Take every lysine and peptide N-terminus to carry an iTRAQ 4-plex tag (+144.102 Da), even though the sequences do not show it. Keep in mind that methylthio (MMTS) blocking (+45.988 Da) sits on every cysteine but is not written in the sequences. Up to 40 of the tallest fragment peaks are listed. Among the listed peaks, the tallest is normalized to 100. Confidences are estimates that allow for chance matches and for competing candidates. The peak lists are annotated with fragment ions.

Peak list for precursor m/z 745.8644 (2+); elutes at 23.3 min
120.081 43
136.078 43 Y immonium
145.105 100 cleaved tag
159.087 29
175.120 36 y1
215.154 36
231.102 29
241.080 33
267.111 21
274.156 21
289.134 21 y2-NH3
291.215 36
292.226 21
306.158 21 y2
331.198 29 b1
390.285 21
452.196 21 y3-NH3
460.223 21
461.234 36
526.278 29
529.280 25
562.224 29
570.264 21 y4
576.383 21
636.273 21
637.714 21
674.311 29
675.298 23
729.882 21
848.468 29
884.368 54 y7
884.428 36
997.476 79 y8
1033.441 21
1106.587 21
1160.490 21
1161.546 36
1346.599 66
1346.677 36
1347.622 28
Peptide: WYLGQETYMR (0.99)
Mods: only the fixed ones
Monoisotopic mass: 1489.7146 Da
Precursor error: -0.2 ppm
Explained intensity: 33%
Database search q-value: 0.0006
Source protein: Cupredoxin (COLO4_14133, A0A1R3JTD9)
Taxon: Corchorus olitorius
Order not fixed by the main ion series: G4-E6, T7-Y8

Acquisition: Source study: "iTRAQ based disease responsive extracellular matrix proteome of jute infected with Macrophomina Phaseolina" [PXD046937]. The sample was prepared from Corchorus olitorius. The sample: run type: fraction series; material: seedling extracellular matrix; extract: CaCl2-extracted cell wall proteins; itraq mix: uninfected control (114), Macrophomina phaseolina infected 24 h (115), 48 h (116), 96 h (117); fraction: SCX fraction 5. Protease: trypsin. Run on TripleTOF 6600.